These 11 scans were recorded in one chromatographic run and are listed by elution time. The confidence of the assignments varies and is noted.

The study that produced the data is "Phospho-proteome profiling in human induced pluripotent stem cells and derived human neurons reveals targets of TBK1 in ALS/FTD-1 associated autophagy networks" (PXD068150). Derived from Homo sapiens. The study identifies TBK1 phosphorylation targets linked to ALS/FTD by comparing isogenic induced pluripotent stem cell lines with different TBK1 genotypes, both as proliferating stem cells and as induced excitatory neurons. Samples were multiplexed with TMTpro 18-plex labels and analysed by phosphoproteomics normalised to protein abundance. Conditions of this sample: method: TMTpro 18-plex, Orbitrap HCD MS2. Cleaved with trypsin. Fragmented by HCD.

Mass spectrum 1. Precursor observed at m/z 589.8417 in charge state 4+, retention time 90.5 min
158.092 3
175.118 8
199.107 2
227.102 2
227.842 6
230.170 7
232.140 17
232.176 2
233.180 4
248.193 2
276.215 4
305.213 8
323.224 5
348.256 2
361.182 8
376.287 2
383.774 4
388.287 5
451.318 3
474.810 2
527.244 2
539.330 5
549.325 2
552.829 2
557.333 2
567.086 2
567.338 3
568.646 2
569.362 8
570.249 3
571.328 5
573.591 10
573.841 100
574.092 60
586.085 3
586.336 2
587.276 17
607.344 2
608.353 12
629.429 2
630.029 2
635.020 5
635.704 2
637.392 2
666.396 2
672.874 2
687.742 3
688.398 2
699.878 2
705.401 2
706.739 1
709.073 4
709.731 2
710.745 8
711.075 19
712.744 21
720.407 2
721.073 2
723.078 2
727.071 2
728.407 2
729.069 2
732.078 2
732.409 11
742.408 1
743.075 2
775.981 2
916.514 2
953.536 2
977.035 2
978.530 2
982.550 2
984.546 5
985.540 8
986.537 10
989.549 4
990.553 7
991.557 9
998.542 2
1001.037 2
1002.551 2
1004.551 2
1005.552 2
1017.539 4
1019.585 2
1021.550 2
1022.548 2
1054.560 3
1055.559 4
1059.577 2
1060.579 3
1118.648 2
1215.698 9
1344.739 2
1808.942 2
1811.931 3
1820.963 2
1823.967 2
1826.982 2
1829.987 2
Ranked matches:
1. (tmtpro)-M(ox)K(tmtpro)QEPVK(tmtpro)PEEGR, 99%
Mods: a TMTpro tag on the N-terminus, oxidation on M1, a TMTpro tag on K2 and a TMTpro tag on K7
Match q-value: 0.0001
Neutral mass: 2355.338 Da
Assigned peaks: y1 (175.118), y2 (232.140), y3 (361.182), y5 (587.276), y6 (1019.585), y7 (1118.648), y8 (1215.698), y8++ (608.353), y9 (1344.739), y9++ (672.874), y11+++ (635.704), b4++ (571.328), b10+++ (709.073), y1-NH3 (158.092), y5-NH3 (570.249), y6-NH3 (1002.551), precursor-CH4SO++++ (573.841), whole tag (305.213), precursor-CH4SO++++ iso1 (574.092)

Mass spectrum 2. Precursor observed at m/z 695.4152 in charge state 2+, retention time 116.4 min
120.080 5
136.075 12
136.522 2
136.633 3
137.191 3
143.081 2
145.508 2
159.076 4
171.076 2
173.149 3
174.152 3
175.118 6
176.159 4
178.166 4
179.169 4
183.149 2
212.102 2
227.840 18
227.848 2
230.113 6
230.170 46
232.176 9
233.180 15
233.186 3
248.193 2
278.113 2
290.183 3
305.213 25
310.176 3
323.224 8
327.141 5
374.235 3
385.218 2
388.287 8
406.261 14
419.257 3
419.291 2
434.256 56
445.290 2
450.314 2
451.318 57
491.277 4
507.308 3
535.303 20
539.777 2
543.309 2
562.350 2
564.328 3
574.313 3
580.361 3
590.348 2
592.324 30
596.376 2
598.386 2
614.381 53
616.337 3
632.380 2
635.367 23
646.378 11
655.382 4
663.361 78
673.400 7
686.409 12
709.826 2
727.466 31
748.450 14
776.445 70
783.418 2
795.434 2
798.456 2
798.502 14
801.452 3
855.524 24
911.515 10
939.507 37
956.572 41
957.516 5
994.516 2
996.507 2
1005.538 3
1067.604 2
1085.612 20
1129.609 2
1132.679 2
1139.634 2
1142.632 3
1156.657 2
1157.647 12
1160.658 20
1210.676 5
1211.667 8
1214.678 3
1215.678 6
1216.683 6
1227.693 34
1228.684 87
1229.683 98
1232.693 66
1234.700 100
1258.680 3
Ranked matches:
1. (tmtpro)-ETGALYK(tmtpro), 99%
Mods: a TMTpro tag on the N-terminus and a TMTpro tag on K7
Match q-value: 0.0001
Neutral mass: 1388.816 Da
Assigned peaks: y1 (451.318), y2 (614.381), y3 (727.466), y4 (798.502), y5 (855.524), y6 (956.572), b1 (434.256), b2 (535.303), b3 (592.324), b4 (663.361), b5 (776.445), b6 (939.507), b3-H2O (574.313), a1 (406.261), a2 (507.308), a3 (564.328), a4 (635.367), a5 (748.450), a6 (911.515), precursor-H2O++ (686.409), int(TG) (159.076), int(TGA-H2O) (212.102), int(TGA) (230.113), Imm-Y (136.075), whole tag (305.213)

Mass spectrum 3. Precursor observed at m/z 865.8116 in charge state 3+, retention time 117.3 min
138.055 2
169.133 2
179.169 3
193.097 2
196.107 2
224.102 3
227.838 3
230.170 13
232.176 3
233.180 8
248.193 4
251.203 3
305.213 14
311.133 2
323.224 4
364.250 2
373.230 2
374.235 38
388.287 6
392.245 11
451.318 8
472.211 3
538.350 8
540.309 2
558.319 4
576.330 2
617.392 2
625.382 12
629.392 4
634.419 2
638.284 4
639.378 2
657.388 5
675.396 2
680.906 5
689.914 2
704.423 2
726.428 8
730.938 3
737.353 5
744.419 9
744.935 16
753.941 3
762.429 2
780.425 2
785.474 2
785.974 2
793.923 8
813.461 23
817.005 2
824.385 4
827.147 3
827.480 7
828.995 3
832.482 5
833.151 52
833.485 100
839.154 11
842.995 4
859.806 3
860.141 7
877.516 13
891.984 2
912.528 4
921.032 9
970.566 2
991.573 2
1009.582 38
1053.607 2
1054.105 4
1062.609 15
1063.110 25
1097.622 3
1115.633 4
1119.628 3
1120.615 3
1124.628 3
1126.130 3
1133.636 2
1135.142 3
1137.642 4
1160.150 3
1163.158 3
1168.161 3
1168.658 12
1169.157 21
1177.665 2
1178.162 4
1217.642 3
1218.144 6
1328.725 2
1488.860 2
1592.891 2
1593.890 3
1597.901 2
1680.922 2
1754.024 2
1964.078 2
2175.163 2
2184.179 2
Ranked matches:
1. (tmtpro)-S(ph)PSVSPSK(tmtpro)QPVSTSSK(tmtpro), 99%
Mods: a TMTpro tag on the N-terminus, phosphorylation on S1, a TMTpro tag on K8 and a TMTpro tag on K16
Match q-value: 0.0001
Neutral mass: 2594.413 Da
Assigned peaks: y1 (451.318), y2 (538.350), y3 (625.382), y4 (726.428), y5 (813.461), y6 (912.528), y7 (1009.582), y8 (1137.642), y9++ (785.474), y10++ (828.995), y11 (1754.024), y11++ (877.516), y12++ (921.032), y13++ (970.566), y15++ (1062.609), b1 (472.211), b9++ (793.923), b11++ (891.984), y7-H2O (991.573), y8-H2O (1119.628), y8-NH3 (1120.615), y15-H2O++ (1053.607), y15-NH3++ (1054.105), b3-H3PO4 (558.319), b3-H2O (638.284), b4-H3PO4 (657.388), b4-H2O (737.353), b5-H3PO4 (744.419), b5-H2O (824.385), b8-H3PO4++ (680.906), b9-H3PO4 (1488.860), b9-H3PO4++ (744.935), b11-H3PO4++ (842.995), precursor-H3PO4+++ (833.151), precursor-H2O+++ (859.806), precursor-NH3+++ (860.141), int(PSK(tmtpro)) (617.392), int(SPSK(tmtpro)) (704.423), whole tag (305.213), y9++ iso1 (785.974), precursor-H3PO4+++ iso1 (833.485), y15++ iso1 (1063.110)

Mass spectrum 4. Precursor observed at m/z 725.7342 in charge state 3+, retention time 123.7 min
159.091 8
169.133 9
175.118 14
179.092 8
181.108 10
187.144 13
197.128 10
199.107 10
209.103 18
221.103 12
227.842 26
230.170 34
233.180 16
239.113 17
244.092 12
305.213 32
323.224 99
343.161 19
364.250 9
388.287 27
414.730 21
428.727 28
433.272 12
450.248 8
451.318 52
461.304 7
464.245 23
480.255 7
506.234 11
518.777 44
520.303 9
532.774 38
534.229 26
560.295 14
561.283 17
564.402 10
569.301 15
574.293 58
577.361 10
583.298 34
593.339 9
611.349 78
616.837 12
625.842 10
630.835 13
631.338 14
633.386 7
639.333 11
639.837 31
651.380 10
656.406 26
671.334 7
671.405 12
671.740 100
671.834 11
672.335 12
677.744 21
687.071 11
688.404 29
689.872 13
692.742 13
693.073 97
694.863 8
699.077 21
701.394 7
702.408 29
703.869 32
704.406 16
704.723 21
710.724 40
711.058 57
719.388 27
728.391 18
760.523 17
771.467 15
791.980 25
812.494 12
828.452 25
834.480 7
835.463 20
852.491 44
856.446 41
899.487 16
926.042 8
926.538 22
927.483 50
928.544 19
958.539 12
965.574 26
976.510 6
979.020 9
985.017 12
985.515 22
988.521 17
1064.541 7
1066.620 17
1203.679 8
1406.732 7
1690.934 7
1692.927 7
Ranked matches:
1. (tmtpro)-QSLS(ph)PM(ox)SQRPVLK(tmtpro), 90%
Mods: a TMTpro tag on the N-terminus, phosphorylation on S4, oxidation on M6 and a TMTpro tag on K13
Neutral mass: 2174.181 Da
Assigned peaks: y1 (451.318), y2 (564.402), y4 (760.523), y9++ (688.404), y11++ (828.452), b1 (433.272), b2 (520.303), b3 (633.386), y9-CH4SO++ (656.406), b4-H3PO4 (702.408), precursor-H3PO4+++ (693.073), whole tag (305.213)

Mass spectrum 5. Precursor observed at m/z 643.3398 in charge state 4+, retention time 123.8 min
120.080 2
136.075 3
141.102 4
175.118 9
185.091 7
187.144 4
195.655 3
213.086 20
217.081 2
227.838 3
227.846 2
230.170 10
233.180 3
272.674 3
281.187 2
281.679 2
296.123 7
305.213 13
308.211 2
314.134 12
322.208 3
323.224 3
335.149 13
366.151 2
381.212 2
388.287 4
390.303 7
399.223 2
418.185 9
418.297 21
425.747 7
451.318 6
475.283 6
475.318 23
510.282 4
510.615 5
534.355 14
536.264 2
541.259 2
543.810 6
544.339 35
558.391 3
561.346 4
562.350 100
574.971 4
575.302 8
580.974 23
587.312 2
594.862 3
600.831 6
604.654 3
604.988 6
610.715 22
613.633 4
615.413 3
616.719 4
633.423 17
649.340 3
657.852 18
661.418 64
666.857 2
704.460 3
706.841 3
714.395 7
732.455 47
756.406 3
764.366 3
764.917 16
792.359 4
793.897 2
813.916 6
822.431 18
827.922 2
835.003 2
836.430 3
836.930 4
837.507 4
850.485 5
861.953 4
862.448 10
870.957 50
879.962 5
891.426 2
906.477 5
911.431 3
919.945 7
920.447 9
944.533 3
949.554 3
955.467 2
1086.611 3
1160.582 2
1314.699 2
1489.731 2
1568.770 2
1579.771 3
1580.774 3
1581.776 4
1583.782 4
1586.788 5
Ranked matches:
1. (tmtpro)-IGSVAPDTINNHVK(tmtpro)T(ph)C(cam)R, 99%
Mods: a TMTpro tag on the N-terminus, a TMTpro tag on K14, phosphorylation on T15 and carbamidomethylation on C16
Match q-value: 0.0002
Neutral mass: 2569.330 Da
Assigned peaks: y1 (175.118), y2 (335.149), y8++ (706.841), y12++ (919.945), y12+++ (613.633), y13++ (955.467), b1 (418.297), b2 (475.318), b3 (562.350), b4 (661.418), b5 (732.455), b7 (944.533), y3-H3PO4 (418.185), y4-H3PO4 (850.485), y4-H3PO4++ (425.747), y5-H3PO4 (949.554), y5-H3PO4++ (475.283), y6-H3PO4 (1086.611), y6-H3PO4++ (543.810), y7-H3PO4++ (600.831), y8-H3PO4 (1314.699), y8-H3PO4++ (657.852), y9-H3PO4++ (714.395), y10-H3PO4++ (764.917), y11-H3PO4++ (822.431), y12-H3PO4++ (870.957), y12-NH3++ (911.431), y13-H3PO4++ (906.477), b3-H2O (544.339), a1 (390.303), a3 (534.355), a4 (633.423), a5 (704.460), int(PD-CO) (185.091), int(PD) (213.086), int(DT) (217.081), int(PDT-H2O) (296.123), int(PDT) (314.134), int(NNH) (366.151), int(PDTIN) (541.259), whole tag (305.213), y12++ iso1 (920.447)

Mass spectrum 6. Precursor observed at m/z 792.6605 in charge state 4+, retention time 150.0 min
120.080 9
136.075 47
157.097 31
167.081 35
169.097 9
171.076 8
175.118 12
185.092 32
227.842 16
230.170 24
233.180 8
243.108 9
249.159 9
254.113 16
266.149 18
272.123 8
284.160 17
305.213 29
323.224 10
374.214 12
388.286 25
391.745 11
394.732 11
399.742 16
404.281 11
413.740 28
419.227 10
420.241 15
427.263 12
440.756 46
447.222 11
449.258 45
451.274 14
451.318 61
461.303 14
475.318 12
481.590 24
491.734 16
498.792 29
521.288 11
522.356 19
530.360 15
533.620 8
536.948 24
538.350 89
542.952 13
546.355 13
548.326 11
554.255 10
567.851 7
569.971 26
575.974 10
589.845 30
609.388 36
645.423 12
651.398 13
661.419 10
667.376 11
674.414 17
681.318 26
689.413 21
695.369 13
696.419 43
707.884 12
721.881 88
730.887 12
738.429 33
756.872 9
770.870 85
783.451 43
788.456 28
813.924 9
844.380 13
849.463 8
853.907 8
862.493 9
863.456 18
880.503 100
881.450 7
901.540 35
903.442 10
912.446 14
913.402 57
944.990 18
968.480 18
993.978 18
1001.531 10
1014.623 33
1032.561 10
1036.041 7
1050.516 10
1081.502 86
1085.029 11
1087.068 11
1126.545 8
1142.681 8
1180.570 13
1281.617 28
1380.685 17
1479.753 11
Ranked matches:
1. (tmtpro)-DTC(cam)YS(ph)PK(tmtpro)PSVYLSTPSSASK(tmtpro), 99%
Mods: a TMTpro tag on the N-terminus, carbamidomethylation on C3, phosphorylation on S5, a TMTpro tag on K7 and a TMTpro tag on K20
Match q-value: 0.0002
Neutral mass: 3166.613 Da
Assigned peaks: y1 (451.318), y2 (538.350), y3 (609.388), y4 (696.419), y5 (783.451), y6 (880.503), y6++ (440.756), b1 (420.241), b2 (521.288), b3 (681.318), b4 (844.380), b7++ (770.870), b10++ (912.446), b11++ (993.978), b12++ (1050.516), y6-H2O (862.493), b5-H3PO4 (913.402), b7-H3PO4++ (721.881), b9-H3PO4++ (813.924), b9-H2O++ (853.907), b10-H3PO4++ (863.456), b10-H2O++ (903.442), b11-H3PO4++ (944.990), b12-H3PO4++ (1001.531), b13-H2O++ (1085.029), int(PS-CO) (157.097), int(PS-H2O) (167.081), int(PS) (185.092), int(PSS-H2O) (254.113), int(PSV-H2O) (266.149), int(PSS) (272.123), int(PSV) (284.160), int(PSVY) (447.222), int(PK(tmtpro)) (530.360), Imm-Y (136.075), whole tag (305.213)

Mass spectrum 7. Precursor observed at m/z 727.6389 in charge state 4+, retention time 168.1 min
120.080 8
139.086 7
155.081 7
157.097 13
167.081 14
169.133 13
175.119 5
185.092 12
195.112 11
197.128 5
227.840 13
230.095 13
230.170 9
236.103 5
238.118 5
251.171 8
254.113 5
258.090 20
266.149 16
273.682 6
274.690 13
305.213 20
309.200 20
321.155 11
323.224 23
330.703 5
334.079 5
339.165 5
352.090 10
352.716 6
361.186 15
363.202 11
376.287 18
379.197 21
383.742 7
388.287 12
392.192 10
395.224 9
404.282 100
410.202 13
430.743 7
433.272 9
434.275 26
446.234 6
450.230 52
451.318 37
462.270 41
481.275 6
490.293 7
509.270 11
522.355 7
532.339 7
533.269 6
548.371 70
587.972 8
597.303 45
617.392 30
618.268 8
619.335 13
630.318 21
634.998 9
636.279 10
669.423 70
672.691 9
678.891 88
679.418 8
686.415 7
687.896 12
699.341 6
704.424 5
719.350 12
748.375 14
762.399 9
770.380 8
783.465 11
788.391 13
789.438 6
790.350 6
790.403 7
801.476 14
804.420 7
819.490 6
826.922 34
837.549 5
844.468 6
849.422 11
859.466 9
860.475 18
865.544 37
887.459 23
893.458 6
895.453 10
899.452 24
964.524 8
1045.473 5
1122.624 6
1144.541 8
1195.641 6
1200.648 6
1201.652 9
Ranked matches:
1. (tmtpro)-VPPAPVPC(cam)PPPSPGPSAVPSS(ph)PK(tmtpro), 90%
Mods: a TMTpro tag on the N-terminus, carbamidomethylation on C8, phosphorylation on S21 and a TMTpro tag on K23
Neutral mass: 2906.526 Da
Assigned peaks: y1 (451.318), y2 (548.371), y2++ (274.690), y5 (899.452), y5++ (450.230), y15++ (893.458), b1 (404.282), b4 (669.423), b6 (865.544), b8 (1122.624), y3-H3PO4 (617.392), y3-H3PO4++ (309.200), y4-H3PO4 (704.424), y4-H3PO4++ (352.716), y5-H3PO4 (801.476), y15-H3PO4++ (844.468), a1 (376.287), a6 (837.549), int(PPA) (266.149), int(PSS(ph)-H2O) (334.079), int(PSPG) (339.165), int(PSS(ph)) (352.090), int(PPAP) (363.202), int(PPPS) (379.197), int(PGPSA) (410.202), int(PPAPV) (462.270), int(PGPSAV) (509.270), int(PPPSPG) (533.269), int(PC(cam)PPPS) (636.279), whole tag (305.213)

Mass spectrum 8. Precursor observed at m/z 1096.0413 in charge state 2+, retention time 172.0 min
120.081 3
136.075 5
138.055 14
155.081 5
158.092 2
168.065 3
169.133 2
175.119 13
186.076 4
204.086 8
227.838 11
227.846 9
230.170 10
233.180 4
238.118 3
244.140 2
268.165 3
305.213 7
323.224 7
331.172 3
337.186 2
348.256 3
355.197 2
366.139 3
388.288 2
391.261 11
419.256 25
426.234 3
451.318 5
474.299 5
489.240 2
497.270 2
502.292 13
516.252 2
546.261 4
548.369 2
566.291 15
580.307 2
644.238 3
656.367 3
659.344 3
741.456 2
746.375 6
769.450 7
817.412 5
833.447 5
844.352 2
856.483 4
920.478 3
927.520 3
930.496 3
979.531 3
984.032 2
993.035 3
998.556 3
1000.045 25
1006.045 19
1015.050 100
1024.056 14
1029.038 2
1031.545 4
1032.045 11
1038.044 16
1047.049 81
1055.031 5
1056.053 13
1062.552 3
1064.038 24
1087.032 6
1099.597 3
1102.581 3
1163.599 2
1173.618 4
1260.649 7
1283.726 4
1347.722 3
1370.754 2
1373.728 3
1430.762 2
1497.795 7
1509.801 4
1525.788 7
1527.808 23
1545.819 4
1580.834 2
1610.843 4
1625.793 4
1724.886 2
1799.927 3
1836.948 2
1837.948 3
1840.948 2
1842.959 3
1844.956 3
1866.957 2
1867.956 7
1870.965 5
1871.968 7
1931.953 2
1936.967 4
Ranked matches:
1. (tmtpro)-NM(ox)PGLSAATLASLGGTSS(ph)R, 90%
2. (tmtpro)-NM(ox)PGLSAATLASLGGTS(ph)SR, 10%
These differ only in where the modification sits.
Mods: a TMTpro tag on the N-terminus, oxidation on M2 and phosphorylation on S18
Neutral mass: 2190.068 Da
Assigned peaks, assuming the first: y1 (175.119), y6 (644.238), y8 (844.352), y17 (1625.793), b1 (419.256), b2 (566.291), b5 (833.447), b6 (920.478), b8 (1062.552), b9 (1163.599), b11 (1347.722), y1-NH3 (158.092), y2-H3PO4 (244.140), y3-H3PO4 (331.172), y5-H3PO4 (489.240), y6-H3PO4 (546.261), y7-H3PO4 (659.344), y8-H3PO4 (746.375), y9-H3PO4 (817.412), y10-H3PO4 (930.496), y11-H3PO4 (1031.545), y12-H3PO4 (1102.581), y13-H3PO4 (1173.618), y14-H3PO4 (1260.649), y15-H3PO4 (1373.728), y16-H3PO4 (1430.762), y17-H3PO4 (1527.808), b2-CH4SO (502.292), b4-CH4SO (656.367), b5-CH4SO (769.450), b6-CH4SO (856.483), b7-CH4SO (927.520), b8-CH4SO (998.556), b9-CH4SO (1099.597), b11-CH4SO (1283.726), b12-CH4SO (1370.754), a1 (391.261), precursor-H3PO4++ (1047.049), precursor-CH4SO++ (1064.038), precursor-H2O++ (1087.032), int(PGL) (268.165), int(PGLS) (355.197), int(PGLSA) (426.234), int(PGLSAA) (497.270), whole tag (305.213)

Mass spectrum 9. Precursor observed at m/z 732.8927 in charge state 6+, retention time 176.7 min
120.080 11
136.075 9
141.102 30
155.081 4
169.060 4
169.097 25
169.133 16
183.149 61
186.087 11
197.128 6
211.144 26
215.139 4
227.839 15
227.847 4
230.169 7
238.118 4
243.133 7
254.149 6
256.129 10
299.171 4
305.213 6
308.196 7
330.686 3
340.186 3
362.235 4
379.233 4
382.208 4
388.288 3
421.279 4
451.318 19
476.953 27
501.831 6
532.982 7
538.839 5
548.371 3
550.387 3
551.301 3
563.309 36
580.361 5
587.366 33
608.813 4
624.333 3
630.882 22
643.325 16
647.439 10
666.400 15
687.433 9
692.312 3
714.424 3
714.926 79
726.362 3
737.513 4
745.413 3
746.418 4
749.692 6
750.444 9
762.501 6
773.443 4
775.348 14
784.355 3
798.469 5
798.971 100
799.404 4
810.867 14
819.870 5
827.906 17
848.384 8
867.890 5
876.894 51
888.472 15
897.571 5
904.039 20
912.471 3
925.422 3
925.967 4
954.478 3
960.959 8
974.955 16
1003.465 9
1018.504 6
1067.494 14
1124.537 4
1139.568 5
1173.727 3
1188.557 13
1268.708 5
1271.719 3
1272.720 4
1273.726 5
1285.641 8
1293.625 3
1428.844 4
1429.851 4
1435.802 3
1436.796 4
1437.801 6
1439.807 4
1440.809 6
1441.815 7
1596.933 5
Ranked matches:
1. (tmtpro)-GSNPLDGRDS(ph)PSAGGPVGQLEPIPIPAPASPGTRPTLK(tmtpro), 99%
Mods: a TMTpro tag on the N-terminus, phosphorylation on S10 and a TMTpro tag on K38
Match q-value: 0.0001
Neutral mass: 4391.313 Da
Assigned peaks: y1 (451.318), y4 (762.501), y7++ (538.839), y8 (1173.727), y8++ (587.366), y9++ (630.882), y10++ (666.400), y11 (1428.844), y11++ (714.926), y11+++ (476.953), y12++ (750.444), y13 (1596.933), y13++ (798.971), y13+++ (532.982), y15++ (904.039), b1 (362.235), b3 (563.309), b5 (773.443), b6 (888.472), b8++ (551.301), b9++ (608.813), b10++ (692.312), b12++ (784.355), b13++ (819.870), b14++ (848.384), b15++ (876.894), b16++ (925.422), b17++ (974.955), b18++ (1003.465), b19++ (1067.494), b21++ (1188.557), b23++ (1293.625), y3-H2O (647.439), b10-H3PO4 (1285.641), b12-H2O++ (775.348), b13-H2O++ (810.867), b15-H3PO4++ (827.906), b15-H2O++ (867.890), b17-H3PO4++ (925.967), b18-H3PO4++ (954.478), b19-H3PO4++ (1018.504), b21-H3PO4++ (1139.568), int(PA-CO) (141.102), int(GP) (155.081), int(PA) (169.097), int(PV-CO) (169.133), int(PL-CO) (183.149), int(GQ) (186.087), int(PV) (197.128), int(PL) (211.144), int(TL) (215.139), int(PSA-H2O) (238.118), int(LE) (243.133), int(GPV) (254.149), int(PSA) (256.129), int(GQL) (299.171), int(PIP) (308.196), int(LEP) (340.186), int(PIPA) (379.233), int(PVGQ) (382.208), int(PIPI) (421.279), int(PVGQLE) (624.333), whole tag (305.213), y11 iso1 (1429.851)

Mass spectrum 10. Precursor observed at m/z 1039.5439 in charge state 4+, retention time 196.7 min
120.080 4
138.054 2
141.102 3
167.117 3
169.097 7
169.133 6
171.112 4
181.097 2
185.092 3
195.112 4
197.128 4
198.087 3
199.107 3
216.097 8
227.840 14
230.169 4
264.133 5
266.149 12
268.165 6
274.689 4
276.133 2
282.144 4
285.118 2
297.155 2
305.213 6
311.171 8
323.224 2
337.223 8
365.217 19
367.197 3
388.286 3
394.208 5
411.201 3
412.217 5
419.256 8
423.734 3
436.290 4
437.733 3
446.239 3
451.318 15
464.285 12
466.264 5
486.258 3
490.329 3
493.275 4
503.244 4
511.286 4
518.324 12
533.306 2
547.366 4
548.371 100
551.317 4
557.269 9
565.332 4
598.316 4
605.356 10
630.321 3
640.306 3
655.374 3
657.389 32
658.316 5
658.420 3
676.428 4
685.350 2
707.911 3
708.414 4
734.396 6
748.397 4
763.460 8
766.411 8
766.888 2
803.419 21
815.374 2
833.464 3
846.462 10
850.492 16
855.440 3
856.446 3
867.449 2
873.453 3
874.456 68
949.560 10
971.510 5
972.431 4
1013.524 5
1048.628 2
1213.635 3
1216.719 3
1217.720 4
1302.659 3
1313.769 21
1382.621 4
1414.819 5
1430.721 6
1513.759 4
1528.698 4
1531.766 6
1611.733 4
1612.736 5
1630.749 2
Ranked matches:
1. (tmtpro)-NVSES(ph)APPSFQTPVNTVSSTNLVTPPAVVSSQPK(tmtpro), 99%
Mods: a TMTpro tag on the N-terminus, phosphorylation on S5 and a TMTpro tag on K34
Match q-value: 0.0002
Neutral mass: 4154.146 Da
Assigned peaks: y1 (451.318), y2 (548.371), y2++ (274.689), y3 (676.428), y4 (763.460), y5 (850.492), y6 (949.560), y7 (1048.628), y9 (1216.719), y10 (1313.769), y10++ (657.389), y11 (1414.819), y11++ (707.911), b1 (419.256), b2 (518.324), b3 (605.356), b4 (734.396), b6 (972.431), b11 (1528.698), y3-H2O (658.420), y5-NH3 (833.464), b5-H3PO4 (803.419), b6-H3PO4 (874.456), b7-H3PO4 (971.510), b10-H3PO4 (1302.659), b10-H2O (1382.621), b11-H3PO4 (1430.721), b12-H3PO4 (1531.766), b12-H2O (1611.733), a2 (490.329), int(AP-CO) (141.102), int(PP-CO) (167.117), int(AP) (169.097), int(PV-CO) (169.133), int(AV) (171.112), int(TP-H2O) (181.097), int(PS) (185.092), int(PP) (195.112), int(PV) (197.128), int(NT-H2O) (198.087), int(TP) (199.107), int(NT) (216.097), int(PPS-H2O) (264.133), int(APP) (266.149), int(PAV) (268.165), int(FQ) (276.133), int(PPS) (282.144), int(PVN) (311.171), int(PPAV) (365.217), int(TPPA) (367.197), int(TPVN) (412.217), int(PPAVV) (464.285), int(PVNTV) (511.286), int(PPAVVS) (551.317), int(PPSFQ) (557.269), int(PVNTVS) (598.316), int(PPSFQT) (658.316), Imm-F (120.080), whole tag (305.213), y11++ iso1 (708.414), y9 iso1 (1217.720), b12-H2O iso1 (1612.736)

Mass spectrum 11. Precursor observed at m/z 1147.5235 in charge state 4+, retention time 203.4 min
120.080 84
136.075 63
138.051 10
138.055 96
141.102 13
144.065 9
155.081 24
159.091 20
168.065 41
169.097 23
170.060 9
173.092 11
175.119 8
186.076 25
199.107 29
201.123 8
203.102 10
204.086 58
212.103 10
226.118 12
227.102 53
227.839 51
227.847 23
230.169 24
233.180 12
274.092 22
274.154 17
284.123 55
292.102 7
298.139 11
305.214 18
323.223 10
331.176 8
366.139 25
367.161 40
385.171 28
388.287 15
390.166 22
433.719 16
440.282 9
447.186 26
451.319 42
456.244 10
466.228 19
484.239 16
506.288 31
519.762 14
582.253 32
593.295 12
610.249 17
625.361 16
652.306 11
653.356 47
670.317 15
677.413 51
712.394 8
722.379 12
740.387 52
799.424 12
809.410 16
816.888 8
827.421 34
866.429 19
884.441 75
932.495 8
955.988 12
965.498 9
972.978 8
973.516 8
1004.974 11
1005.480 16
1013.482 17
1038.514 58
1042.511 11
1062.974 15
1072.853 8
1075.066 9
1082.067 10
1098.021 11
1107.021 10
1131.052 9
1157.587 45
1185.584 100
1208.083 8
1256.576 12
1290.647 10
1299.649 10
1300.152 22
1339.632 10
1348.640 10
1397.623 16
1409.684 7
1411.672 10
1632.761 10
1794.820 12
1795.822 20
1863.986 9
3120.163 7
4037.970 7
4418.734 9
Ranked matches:
1. (tmtpro)-SNFSSGPGFPEYGYPADTVWPAM(ox)EQVS(ph)SRPTS(ph)PEK(tmtpro), 45%
2. (tmtpro)-SNFSSGPGFPEYGYPADTVWPAM(ox)EQVSS(ph)RPTS(ph)PEK(tmtpro), 35%
These differ only in where the modification sits.
Neutral mass: 4586.065 Da
Assigned peaks, assuming the first: y1 (451.319), y3 (677.413), y6 (1042.511), b2 (506.288), b3 (653.356), b4 (740.387), b5 (827.421), b6 (884.441), b8 (1038.514), b9 (1185.584), b11 (1411.672), b14 (1794.820), y15-H3PO4++ (1013.482), b4-H2O (722.379), b5-H2O (809.410), b6-H2O (866.429), a3 (625.361), a4 (712.394), a5 (799.424), a9 (1157.587), int(GPG) (212.103), int(PAD) (284.123), int(PADT) (385.171), int(PEY) (390.166), int(PEYG) (447.186), int(PADTV) (484.239), int(PEYGY) (610.249), int(PADTVW) (670.317), Imm-F (120.080), Imm-Y (136.075), Imm-W (159.091), whole tag (305.214), b14 iso1 (1795.822)